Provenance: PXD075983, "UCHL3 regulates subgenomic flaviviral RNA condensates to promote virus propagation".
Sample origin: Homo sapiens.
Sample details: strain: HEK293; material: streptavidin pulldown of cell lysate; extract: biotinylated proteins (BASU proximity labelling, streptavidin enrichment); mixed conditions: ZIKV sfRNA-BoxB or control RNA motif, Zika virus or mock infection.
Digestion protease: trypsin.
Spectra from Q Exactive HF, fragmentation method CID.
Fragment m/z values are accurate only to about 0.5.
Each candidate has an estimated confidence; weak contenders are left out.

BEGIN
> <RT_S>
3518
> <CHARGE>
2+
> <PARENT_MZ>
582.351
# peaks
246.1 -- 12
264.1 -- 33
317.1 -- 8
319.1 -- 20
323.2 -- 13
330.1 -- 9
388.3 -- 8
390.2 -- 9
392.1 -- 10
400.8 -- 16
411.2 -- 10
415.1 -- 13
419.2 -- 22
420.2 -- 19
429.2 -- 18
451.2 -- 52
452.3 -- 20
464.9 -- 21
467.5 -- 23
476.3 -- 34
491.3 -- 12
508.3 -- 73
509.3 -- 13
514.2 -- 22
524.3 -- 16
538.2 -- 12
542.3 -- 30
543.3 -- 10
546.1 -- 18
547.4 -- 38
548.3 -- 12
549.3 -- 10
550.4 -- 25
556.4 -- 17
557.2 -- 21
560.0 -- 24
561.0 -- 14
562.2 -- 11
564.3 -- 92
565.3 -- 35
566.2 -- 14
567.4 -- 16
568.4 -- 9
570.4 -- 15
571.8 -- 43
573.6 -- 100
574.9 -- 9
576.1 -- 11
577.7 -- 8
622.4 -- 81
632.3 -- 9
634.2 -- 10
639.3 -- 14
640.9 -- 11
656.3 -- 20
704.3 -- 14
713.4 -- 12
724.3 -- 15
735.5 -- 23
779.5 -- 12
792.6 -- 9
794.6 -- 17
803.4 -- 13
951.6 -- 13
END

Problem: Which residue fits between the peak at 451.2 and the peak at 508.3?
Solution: gap=57.1; residue=glycine (G); residue mass=57.0

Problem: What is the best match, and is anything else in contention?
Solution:
- VISELNGK(tmtpro) (98%)

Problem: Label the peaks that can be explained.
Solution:
mz,ion
411.2,b4-H2O
429.2,b4
451.2,y1
452.3,y1 M+1
476.3,y6++
491.3,y2-NH3
508.3,y2
509.3,y2 M+1
524.3,b5-H2O
542.3,b5
543.3,b5 M+1
573.6,precursor-H2O++
622.4,y3
639.3,b6-NH3
656.3,b6
713.4,b7
735.5,y4
951.6,y6

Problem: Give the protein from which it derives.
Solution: Large ribosomal subunit protein P2 (RPLP2, P05387), residues 42 to 49.

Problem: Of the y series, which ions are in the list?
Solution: y1, y2, y3, y4 and y6.

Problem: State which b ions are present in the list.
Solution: b4, b5, b6 and b7.

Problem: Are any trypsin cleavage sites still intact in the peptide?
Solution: There are none.